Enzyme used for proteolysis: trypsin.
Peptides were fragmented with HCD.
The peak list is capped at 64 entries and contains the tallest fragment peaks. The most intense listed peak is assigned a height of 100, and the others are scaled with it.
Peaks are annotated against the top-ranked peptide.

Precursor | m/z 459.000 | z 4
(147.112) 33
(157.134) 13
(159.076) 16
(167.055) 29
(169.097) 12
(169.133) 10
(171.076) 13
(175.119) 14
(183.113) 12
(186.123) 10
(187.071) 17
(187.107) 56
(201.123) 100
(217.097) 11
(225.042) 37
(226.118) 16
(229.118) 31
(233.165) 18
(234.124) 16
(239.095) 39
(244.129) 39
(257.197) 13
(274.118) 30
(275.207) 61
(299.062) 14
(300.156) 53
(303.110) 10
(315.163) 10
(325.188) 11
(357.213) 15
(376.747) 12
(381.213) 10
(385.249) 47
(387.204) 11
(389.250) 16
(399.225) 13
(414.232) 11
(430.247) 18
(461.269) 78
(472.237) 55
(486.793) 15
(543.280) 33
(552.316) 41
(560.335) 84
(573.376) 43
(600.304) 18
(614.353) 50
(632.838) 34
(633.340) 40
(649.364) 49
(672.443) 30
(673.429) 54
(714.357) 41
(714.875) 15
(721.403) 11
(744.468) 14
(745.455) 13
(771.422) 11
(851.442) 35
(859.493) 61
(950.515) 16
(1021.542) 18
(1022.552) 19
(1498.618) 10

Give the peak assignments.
{"147.112": "y1", "187.107": "y3-NH3++", "257.197": "y2-H2O", "275.207": "y2", "300.156": "int(LDA)", "357.213": "b3", "399.225": "int(DALV)", "414.232": "int(VADK)", "430.247": "y8++", "461.269": "y4", "472.237": "b4", "486.793": "y9++", "543.280": "b5", "560.335": "y5", "600.304": "b6", "673.429": "y6", "744.468": "y7", "859.493": "y8"}

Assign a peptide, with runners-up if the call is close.
KVEDAGNFLDALVADKK
Probability: 99%
Alternatives: -